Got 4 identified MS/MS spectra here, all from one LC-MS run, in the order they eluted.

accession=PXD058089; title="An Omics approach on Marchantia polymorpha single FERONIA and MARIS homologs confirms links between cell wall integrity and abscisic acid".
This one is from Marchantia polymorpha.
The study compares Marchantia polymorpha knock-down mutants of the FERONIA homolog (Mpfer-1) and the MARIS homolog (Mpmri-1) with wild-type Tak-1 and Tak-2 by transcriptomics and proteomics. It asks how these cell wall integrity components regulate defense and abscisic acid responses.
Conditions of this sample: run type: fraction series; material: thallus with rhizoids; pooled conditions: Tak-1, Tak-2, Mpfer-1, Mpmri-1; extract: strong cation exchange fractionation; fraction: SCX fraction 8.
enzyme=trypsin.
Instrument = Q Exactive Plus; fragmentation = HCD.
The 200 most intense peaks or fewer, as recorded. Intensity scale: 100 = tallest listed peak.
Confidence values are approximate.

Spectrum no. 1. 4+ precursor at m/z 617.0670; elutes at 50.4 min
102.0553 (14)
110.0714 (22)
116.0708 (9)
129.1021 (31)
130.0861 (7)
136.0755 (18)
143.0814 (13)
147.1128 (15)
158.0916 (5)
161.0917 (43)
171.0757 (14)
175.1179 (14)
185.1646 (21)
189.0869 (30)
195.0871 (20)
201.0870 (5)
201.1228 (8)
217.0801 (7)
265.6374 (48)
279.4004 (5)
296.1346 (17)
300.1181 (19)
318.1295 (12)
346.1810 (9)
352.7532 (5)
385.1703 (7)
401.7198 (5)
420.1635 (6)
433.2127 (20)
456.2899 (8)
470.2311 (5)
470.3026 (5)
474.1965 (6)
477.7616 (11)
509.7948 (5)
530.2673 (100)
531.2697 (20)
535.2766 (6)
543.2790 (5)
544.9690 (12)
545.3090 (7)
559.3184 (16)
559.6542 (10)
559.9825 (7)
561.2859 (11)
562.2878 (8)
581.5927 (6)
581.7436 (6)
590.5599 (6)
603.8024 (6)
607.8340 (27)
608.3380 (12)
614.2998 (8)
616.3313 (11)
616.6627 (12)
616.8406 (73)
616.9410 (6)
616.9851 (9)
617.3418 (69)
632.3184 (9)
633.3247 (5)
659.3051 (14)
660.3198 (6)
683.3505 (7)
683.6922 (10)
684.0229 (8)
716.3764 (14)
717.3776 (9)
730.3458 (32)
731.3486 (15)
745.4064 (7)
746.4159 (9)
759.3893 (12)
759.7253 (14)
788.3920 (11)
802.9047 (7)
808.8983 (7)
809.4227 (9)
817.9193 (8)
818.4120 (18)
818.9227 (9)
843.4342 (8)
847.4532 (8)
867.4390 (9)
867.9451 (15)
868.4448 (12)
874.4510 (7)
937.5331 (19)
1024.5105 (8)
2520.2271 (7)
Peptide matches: {"TSEVASGVHQIKPSAEIAEPSGNR via the M+1 peak": "99%"}
Mods: none
Matched intensity: 45%
Order not shown by the fragments: A5-V8, H9-K12, P13-E16, G22-N23
Marked peaks: y(5) = 530.27 | y(5)^2+ = 265.64 | a(2) = 161.09 | y(7) = 730.35 | b(2) = 189.09 | imm H = 110.07 | y(5) iso1 = 531.27 | y(4) = 433.21 | b(3)-18 = 300.12 | y(7) iso1 = 731.35 | b(17)^2+ = 867.95 | b(2)-18 = 171.08 | y(6) = 659.31 | y(1) = 175.12 | y(21)^3+ = 716.38 | y(22)^3+ iso1 = 759.73 | imm E = 102.06 | b(3) = 318.13 | y(22)^3+ = 759.39 | b(17)^2+ iso1 = 868.44 | y(23)^3+ = 788.39 | y(3) = 346.18 | y(16)^2+ = 867.44 | y(12)^2+ = 614.30 | y(20)^2+ = 1024.51 | y(8) = 843.43 | SE internal = 217.08 | b(16)-17^2+ = 802.90 | PSAE internal = 385.17 | y(20)^3+ = 683.35 | AE internal = 201.09 | b(5)-18 = 470.23 | y(1)-17 = 158.09

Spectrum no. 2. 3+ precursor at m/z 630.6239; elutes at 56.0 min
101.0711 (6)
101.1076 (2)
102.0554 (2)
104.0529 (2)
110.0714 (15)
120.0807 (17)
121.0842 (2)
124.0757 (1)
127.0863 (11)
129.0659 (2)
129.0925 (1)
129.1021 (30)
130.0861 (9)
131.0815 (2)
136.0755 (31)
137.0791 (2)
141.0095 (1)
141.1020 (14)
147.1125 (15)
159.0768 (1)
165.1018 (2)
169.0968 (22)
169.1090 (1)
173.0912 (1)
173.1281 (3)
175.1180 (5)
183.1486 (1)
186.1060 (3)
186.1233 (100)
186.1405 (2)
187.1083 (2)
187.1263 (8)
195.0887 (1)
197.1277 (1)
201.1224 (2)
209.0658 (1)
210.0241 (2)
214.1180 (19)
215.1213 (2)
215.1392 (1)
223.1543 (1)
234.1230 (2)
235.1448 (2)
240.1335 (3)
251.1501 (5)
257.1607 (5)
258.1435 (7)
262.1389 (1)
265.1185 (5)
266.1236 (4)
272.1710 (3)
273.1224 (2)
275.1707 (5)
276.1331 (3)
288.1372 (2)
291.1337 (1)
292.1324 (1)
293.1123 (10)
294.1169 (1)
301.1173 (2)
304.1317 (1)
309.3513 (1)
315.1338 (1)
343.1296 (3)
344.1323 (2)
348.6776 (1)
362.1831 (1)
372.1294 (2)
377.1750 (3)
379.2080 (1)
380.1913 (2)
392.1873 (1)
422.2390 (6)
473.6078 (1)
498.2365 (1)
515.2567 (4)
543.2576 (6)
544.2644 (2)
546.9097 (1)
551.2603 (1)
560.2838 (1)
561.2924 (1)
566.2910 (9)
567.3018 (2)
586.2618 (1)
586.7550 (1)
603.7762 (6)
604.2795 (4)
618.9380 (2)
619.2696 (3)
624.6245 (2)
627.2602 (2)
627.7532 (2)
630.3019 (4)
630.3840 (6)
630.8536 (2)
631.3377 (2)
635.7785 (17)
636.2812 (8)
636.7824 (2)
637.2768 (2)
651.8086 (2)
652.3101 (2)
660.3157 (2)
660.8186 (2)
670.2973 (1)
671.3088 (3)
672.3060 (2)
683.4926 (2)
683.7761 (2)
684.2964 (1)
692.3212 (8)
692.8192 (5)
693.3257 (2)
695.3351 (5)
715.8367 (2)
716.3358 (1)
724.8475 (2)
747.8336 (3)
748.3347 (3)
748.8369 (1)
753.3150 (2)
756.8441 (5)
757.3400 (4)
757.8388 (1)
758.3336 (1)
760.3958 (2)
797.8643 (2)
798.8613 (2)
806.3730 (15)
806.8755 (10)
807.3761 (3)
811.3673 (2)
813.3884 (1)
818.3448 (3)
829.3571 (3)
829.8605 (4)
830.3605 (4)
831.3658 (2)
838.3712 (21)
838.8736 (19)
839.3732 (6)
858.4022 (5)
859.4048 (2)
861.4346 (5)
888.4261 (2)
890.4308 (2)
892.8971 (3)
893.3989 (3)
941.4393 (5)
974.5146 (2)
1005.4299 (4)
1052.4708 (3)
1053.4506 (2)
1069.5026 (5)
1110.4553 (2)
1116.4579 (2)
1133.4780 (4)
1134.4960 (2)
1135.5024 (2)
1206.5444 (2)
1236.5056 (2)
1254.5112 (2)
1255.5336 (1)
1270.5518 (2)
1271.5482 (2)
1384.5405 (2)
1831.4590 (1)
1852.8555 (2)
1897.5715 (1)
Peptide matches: {"NVYEIHQM(+15.99)YEGSFQK via the M+1 peak": "99%"}
Mods: oxidation on M8
Matched intensity: 69%
Order not shown by the fragments: N1-V2, G11-S12
Marked peaks: a(2) = 186.12 | imm Y = 136.08 | y(1)-18 = 129.10 | y(13)^2+ = 838.37 | b(2) = 214.12 | y(13)^2+ iso1 = 838.87 | y(10)^2+ = 635.78 | imm F = 120.08 | y(13)-64^2+ = 806.37 | imm H = 110.07 | y(1) = 147.11 | y(13)-64^2+ iso1 = 806.88 | YE internal = 293.11 | y(5) = 566.29 | y(1)-17 = 130.09 | a(2) iso1 = 187.13 | y(11)^2+ = 692.32 | y(10)^2+ iso1 = 636.28 | y(2)-17 = 258.14 | y(13)^2+ iso2 = 839.37 | y(10)-64^2+ = 603.78 | YEIH internal = 543.26 | imm Q = 101.07 | y(3) = 422.24 | y(11)^2+ iso1 = 692.82 | y(7) = 858.40 | YE-28 internal = 265.12 | IH internal = 251.15 | y(8)-64 = 941.44 | y(2) = 275.17 | y(2)-18 = 257.16 | y(12)^2+ = 756.84 | y(6) = 695.34 | HQ internal = 266.12 | y(12)^2+ iso1 = 757.34 | y(10)-64^2+ iso1 = 604.28 | y(13)-17^2+ iso1 = 830.36 | y(8) = 1005.43 | y(13)-17^2+ = 829.86 | y(9) = 1133.48 | y(12)-17^2+ = 748.33 | y(13)-64^2+ iso2 = 807.38 | y(12)-18^2+ = 747.83 | FQ internal = 276.13 | y(13)-18^2+ = 829.36 | y(9)-17 = 1116.46 | imm E = 102.06 | y(7) iso1 = 859.40 | y(10)^2+ iso2 = 636.78 | y(10) = 1270.55 | imm K = 101.11 | y(10)-17^2+ = 627.26 | imm F iso1 = 121.08 | y(10) iso1 = 1271.55 | y(11)^2+ iso2 = 693.33 | YEIH internal iso1 = 544.26 | EIH internal = 380.19 | b(2) iso1 = 215.12 | imm Y iso1 = 137.08 | y(10)-64 = 1206.54 | y(12)-64^2+ = 724.85 | imm M = 104.05 | y(12)-17^2+ iso1 = 748.84 | EIH-18 internal = 362.18 | IH-28 internal = 223.15 | y(12)^2+ iso3 = 758.33 | y(12)^2+ iso2 = 757.84 | YE internal iso1 = 294.12 | IHQ internal = 379.21

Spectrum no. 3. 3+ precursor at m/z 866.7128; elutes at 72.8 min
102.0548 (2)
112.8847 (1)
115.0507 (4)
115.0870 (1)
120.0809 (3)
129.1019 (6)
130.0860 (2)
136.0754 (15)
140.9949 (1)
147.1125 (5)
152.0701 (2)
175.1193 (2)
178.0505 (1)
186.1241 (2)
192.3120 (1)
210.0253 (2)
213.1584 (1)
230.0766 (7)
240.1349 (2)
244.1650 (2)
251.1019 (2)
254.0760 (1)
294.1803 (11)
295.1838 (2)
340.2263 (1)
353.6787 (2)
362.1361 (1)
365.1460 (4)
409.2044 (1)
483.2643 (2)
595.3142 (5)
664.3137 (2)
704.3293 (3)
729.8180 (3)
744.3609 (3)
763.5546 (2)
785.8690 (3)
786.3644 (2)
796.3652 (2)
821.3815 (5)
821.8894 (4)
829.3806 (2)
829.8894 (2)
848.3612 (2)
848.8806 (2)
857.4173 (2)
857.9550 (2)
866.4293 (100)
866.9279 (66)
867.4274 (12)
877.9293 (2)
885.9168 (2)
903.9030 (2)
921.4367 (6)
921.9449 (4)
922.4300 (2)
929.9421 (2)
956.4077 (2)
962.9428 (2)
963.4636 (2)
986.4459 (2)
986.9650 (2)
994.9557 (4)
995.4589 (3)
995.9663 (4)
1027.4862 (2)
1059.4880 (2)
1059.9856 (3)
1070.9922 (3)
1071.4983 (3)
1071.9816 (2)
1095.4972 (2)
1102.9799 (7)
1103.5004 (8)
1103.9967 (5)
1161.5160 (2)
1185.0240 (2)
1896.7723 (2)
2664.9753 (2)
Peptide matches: {"GGDYSEM(+15.99)SLAYRPSHADATYDFK via the M+1 peak": "99%"}
Mods: oxidation on M7
Matched intensity: 32%
Protein's organism: Marchantia polymorpha
Order not shown by the fragments: R12-D17, A18-Y20
Marked peaks: imm Y = 136.08 | y(2) = 294.18 | y(19)^2+ = 1102.98 | b(3) = 230.08 | y(1)-18 = 129.10 | y(16)^2+ = 921.44 | y(1) = 147.11 | y(14)^2+ = 821.38 | y(17)^2+ iso2 = 995.97 | y(17)^2+ = 994.96 | y(14)^2+ iso1 = 821.89 | y(16)^2+ iso1 = 921.94 | b(2) = 115.05 | y(13)^2+ = 785.87 | imm F = 120.08 | y(19)-64^2+ iso1 = 1071.50 | y(18)^2+ iso1 = 1059.99 | y(17)^2+ iso1 = 995.46 | y(19)-64^2+ = 1070.99 | y(12)^2+ = 704.33 | y(6) = 744.36 | y(1)-17 = 130.09 | y(13)^2+ iso1 = 786.36 | y(18)^2+ = 1059.49 | y(17)-17^2+ = 986.45 | YS internal = 251.10 | imm E = 102.05 | y(18)-64^2+ = 1027.49 | y(15)^2+ = 877.93 | y(2) iso1 = 295.18 | y(3) = 409.20

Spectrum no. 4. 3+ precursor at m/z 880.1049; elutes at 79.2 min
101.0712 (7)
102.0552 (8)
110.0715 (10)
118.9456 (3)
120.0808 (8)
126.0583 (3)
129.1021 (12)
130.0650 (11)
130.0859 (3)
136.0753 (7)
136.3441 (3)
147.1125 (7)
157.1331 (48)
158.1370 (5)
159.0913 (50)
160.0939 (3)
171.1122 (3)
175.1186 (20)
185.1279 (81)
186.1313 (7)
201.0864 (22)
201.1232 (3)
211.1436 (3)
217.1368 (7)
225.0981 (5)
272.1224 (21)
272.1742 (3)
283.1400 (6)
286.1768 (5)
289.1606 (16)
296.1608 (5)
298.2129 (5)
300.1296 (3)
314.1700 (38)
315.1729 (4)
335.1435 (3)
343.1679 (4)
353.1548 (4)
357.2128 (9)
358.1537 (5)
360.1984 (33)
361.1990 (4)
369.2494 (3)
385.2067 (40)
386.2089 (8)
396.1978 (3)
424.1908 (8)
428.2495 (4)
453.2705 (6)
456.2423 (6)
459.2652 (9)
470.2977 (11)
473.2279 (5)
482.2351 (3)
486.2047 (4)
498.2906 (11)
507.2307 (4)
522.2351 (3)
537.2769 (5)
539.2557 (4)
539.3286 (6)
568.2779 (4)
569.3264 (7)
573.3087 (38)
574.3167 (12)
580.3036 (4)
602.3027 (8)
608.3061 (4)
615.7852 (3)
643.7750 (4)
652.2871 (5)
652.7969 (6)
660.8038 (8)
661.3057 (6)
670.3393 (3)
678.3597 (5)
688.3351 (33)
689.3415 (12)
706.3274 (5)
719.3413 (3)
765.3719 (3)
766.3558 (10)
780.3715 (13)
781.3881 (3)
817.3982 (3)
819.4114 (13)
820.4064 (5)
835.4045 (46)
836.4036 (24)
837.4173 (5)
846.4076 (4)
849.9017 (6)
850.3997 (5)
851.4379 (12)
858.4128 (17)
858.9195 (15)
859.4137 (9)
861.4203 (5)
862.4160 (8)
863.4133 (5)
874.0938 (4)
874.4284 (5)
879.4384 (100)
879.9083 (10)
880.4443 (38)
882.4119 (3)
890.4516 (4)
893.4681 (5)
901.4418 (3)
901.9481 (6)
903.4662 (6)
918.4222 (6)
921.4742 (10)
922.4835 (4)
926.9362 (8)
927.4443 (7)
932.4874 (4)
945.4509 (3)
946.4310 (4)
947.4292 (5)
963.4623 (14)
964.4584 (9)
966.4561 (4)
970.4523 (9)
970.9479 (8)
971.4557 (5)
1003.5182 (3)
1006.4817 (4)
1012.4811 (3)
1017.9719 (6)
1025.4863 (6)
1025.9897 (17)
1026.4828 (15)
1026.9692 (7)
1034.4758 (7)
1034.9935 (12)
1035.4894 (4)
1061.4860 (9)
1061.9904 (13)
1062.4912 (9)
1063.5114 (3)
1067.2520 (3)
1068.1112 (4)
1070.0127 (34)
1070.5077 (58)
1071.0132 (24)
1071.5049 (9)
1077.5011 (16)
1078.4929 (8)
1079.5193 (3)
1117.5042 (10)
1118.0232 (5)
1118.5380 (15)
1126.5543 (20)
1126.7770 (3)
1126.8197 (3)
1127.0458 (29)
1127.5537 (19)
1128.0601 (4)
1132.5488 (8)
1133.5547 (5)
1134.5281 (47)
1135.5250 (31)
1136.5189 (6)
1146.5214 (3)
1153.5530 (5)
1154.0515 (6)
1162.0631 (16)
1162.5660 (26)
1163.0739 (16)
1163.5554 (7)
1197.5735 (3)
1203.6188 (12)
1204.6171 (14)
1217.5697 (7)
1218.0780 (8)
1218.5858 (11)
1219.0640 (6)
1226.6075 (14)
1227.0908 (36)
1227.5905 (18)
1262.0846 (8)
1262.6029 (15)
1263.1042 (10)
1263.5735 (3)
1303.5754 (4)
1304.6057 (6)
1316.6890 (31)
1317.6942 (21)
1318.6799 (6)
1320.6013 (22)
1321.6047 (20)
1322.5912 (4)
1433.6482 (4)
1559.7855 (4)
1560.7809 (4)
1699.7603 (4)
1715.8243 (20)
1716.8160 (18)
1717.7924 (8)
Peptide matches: {"LAEALAQSHPGGAIWGNQFDNVANR via the M+2 peak": "99%"}
Mods: none
Matched intensity: 72%
Order not shown by the fragments: L1-A2, P10-A13
Marked peaks: parent^3+ = 879.44 | b(2) = 185.13 | y(20)^2+ iso1 = 1070.51 | imm W = 159.09 | a(2) = 157.13 | y(10) = 1134.53 | y(7) = 835.40 | b(4) = 385.21 | b(3) = 314.17 | y(5) = 573.31 | y(20)^2+ = 1070.01 | y(6) = 688.34 | y(3) = 360.20 | y(10) iso1 = 1135.53 | b(14) = 1316.69 | y(22)^2+ iso1 = 1162.57 | y(20)^2+ iso2 = 1071.01 | y(7) iso1 = 836.40 | y(11) = 1320.60 | AE internal = 201.09 | AEA internal = 272.12 | b(14) iso1 = 1317.69 | y(11) iso1 = 1321.60 | y(1) = 175.12 | y(16) = 1715.82 | y(21)^2+ = 1126.55 | y(16) iso1 = 1716.82 | y(16)^2+ = 858.41 | y(19)-18^2+ iso1 = 1025.99 | y(2) = 289.16 | y(22)^2+ iso2 = 1163.07 | y(9) = 1077.50 | y(22)^2+ = 1162.06 | y(16)^2+ iso1 = 858.92 | y(19)-18^2+ iso2 = 1026.48 | b(13) iso1 = 1204.62 | y(8) = 963.46 | y(20)-17^2+ iso1 = 1061.99 | b(13) = 1203.62 | y(6) iso1 = 689.34 | y(5) iso1 = 574.32 | y(23)-18^2+ iso2 = 1218.59 | a(5) = 470.30 | b(5) = 498.29 | b(9) = 921.47 | imm H = 110.07 | y(10)-17 = 1117.50 | a(4) = 357.21 | y(16)^2+ iso2 = 859.41 | y(4) = 459.27 | y(18)^2+ = 970.45 | y(20)-17^2+ iso2 = 1062.49 | y(8) iso1 = 964.46 | y(20)-17^2+ = 1061.49 | y(23)-18^2+ iso1 = 1218.08 | imm F = 120.08 | y(18)^2+ iso1 = 970.95 | AQSH internal = 424.19 | b(4) iso1 = 386.21 | b(13)^2+ = 602.30 | y(11)^2+ = 660.80 | imm E = 102.06 | y(17)^2+ = 926.94 | imm Q = 101.07 | b(2) iso1 = 186.13 | y(19)^2+ = 1034.48 | b(6) = 569.33 | y(23)-18^2+ = 1217.57 | y(17)^2+ iso1 = 927.44 | y(10) iso2 = 1136.52 | y(17)-17^2+ = 918.42 | y(22)-17^2+ iso1 = 1154.05 | b(18)^2+ iso1 = 901.95 | PGGA internal = 283.14 | y(11)^2+ iso1 = 661.31 | y(19)-18^2+ = 1025.49 | b(9)-18 = 903.47 | y(16)-17^2+ = 849.90 | a(3) = 286.18 | y(8)-18^2+ = 473.23 | y(16)-17^2+ iso1 = 850.40 | y(11)-17^2+ = 652.29 | y(22)-17^2+ = 1153.55 | y(18)^2+ iso2 = 971.46 | SH internal = 225.10 | a(2) iso1 = 158.14 | b(3)-18 = 296.16 | y(8)-17 iso1 = 947.43 | y(21)-17^2+ = 1118.02 | b(17)^2+ = 837.42 | y(3) iso1 = 361.20 | y(3)-17 = 343.17 | y(8)-17 = 946.43 | b(9) iso1 = 922.48 | b(3) iso1 = 315.17 | y(9)^2+ = 539.26 | QSH internal = 353.15 | WGNQ internal = 486.20 | b(16) = 1559.79 | b(16) iso1 = 1560.78 | y(11)-17 = 1303.58 | imm W iso1 = 160.09 | b(18)^2+ = 901.44 | y(8)^2+ = 482.24 | VA internal = 171.11 | GNQ internal = 300.13 | y(7)-18 = 817.40 | QSH-18 internal = 335.14 | y(8)-18 = 945.45